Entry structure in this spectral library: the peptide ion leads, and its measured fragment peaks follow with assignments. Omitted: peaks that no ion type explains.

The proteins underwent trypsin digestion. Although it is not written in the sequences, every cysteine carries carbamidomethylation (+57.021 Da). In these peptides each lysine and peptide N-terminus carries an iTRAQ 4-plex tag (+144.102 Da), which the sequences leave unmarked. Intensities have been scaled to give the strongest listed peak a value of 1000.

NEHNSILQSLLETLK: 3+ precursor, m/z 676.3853
* 84.044 -> 98 immonium E-18,
* 86.096 -> 763 immonium L/I,
* 101.071 -> 113 immonium Q,
* 110.071 -> 84 immonium H,
* 198.087 -> 111 internal QS-18,
* 216.098 -> 76 internal QS,
* 291.215 -> 655 y1,
* 311.171 -> 133 internal LQS-18,
* 320.151 -> 311 b4^2,
* 329.181 -> 94 internal LQS,
* 354.663 -> 468 b5-18^2,
* 363.668 -> 1000 b5^2,
* 404.299 -> 271 y2,
* 411.204 -> 305 b6-18^2,
* 420.209 -> 344 b6^2,
* 476.750 -> 252 b7^2,
* 505.346 -> 408 y3,
* 525.252 -> 117 b3,
* 540.781 -> 189 b8^2,
* 575.292 -> 421 b9-18^2,
* 584.294 -> 213 b9^2,
* 616.383 -> 143 y4-18,
* 631.832 -> 78 b10-18^2,
* 634.391 -> 330 y4,
* 639.292 -> 124 b4,
* 708.321 -> 192 b5-18,
* 726.334 -> 183 b5,
* 747.474 -> 386 y5,
* 821.395 -> 99 b6-18,
* 839.411 -> 181 b6,
* 947.600 -> 156 y7,
* 952.498 -> 202 b7
Confidence: 0.99

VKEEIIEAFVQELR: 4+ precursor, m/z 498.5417
* 86.096 -> 486 immonium L/I,
* 120.081 -> 1000 immonium F,
* 175.118 -> 105 y1,
* 288.202 -> 145 y2,
* 314.171 -> 175 y5-17^2,
* 387.733 -> 700 b4^2,
* 417.243 -> 145 y3,
* 444.275 -> 600 b5^2,
* 500.815 -> 135 b6^2,
* 528.281 -> 131 y4-17,
* 545.303 -> 660 y4,
* 565.340 -> 909 b7^2,
* 600.858 -> 207 b8^2,
* 644.372 -> 117 y5
Confidence: 0.99